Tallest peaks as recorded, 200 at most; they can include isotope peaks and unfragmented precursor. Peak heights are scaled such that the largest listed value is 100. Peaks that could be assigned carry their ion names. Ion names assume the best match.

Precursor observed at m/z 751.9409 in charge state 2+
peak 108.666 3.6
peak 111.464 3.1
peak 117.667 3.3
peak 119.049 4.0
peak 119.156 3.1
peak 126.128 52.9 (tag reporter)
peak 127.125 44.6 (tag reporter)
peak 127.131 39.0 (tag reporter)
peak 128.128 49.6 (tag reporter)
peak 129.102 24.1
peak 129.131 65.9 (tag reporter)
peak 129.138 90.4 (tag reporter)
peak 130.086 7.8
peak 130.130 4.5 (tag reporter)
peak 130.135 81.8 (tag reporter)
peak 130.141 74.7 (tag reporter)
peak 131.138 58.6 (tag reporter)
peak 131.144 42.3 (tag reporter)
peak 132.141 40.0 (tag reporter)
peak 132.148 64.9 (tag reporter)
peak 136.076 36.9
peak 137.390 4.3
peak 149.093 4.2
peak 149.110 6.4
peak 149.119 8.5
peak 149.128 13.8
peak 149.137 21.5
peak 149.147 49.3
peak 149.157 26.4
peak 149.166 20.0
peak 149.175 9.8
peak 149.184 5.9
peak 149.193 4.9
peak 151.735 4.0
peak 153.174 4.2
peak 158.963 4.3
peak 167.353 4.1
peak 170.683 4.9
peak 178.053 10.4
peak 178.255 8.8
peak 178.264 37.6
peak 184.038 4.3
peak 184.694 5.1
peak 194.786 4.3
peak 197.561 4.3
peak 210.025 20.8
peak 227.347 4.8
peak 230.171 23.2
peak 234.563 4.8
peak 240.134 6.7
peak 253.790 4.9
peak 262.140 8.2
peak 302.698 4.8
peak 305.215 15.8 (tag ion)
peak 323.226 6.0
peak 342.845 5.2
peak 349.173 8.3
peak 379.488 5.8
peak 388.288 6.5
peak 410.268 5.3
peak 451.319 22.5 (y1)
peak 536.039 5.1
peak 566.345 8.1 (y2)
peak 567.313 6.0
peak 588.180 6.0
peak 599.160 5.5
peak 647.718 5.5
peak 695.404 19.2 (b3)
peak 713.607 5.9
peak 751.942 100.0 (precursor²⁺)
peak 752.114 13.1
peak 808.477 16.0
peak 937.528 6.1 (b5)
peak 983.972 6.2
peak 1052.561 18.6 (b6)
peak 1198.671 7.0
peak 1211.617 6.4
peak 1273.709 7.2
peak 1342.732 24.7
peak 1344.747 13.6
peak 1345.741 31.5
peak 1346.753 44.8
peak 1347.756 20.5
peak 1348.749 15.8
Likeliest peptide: FK[TMTpro]DLEDK[TMTpro] [outside chance, 35%]
Observed mass: 1501.867 Da

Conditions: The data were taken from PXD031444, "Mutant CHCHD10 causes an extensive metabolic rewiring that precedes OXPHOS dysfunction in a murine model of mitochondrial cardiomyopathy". Origin (species): Mus musculus. Sample details: material: heart. The protease used was trypsin. Peptides were fragmented with HCD and the spectra were recorded on Orbitrap Fusion Lumos.